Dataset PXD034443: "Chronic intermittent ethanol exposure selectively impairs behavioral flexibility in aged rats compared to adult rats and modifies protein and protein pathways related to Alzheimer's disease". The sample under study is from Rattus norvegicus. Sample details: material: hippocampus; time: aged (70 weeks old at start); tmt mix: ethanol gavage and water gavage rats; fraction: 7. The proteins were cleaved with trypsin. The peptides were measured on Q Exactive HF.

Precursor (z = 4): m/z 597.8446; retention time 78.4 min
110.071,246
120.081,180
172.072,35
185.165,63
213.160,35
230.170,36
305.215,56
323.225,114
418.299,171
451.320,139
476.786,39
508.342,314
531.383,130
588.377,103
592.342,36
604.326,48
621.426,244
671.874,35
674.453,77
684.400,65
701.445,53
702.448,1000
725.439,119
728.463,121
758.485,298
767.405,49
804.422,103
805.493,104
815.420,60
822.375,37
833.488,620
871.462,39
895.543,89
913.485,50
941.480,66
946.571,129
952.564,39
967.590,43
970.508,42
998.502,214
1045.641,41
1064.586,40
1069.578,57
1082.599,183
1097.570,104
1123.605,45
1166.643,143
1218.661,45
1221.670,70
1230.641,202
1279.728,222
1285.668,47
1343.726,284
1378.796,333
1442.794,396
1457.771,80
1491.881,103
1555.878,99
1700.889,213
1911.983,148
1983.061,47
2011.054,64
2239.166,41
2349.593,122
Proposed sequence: [+304.2071]-LLGNMIVIMM[+15.9949]GHHLGK[+304.2071]
Chance of being right: 60%
Close rivals: [+304.2071]-LLGNMIVIM[+15.9949]MGHHLGK[+304.2071], 35%
Ions assigned (first sequence): imm. H 110.071, internal GN 172.072, internal IV-CO 185.165, internal IV 213.160, intact tag 305.215, b1 418.299, y1 451.320, y6²⁺ 476.786, y2 508.342, b2 531.383, y3 621.426, a4 674.453, b4 702.448, y4 758.485, a5 805.493, b5 833.488, y5 895.543, b6 946.571, y6 952.564, b7 1045.641, y8-CH4SO 1166.643, y8 1230.641, y9-CH4SO 1279.728, y9 1343.726, y10-CH4SO 1378.796, y10 1442.794, y11-CH4SO 1491.881, y11 1555.878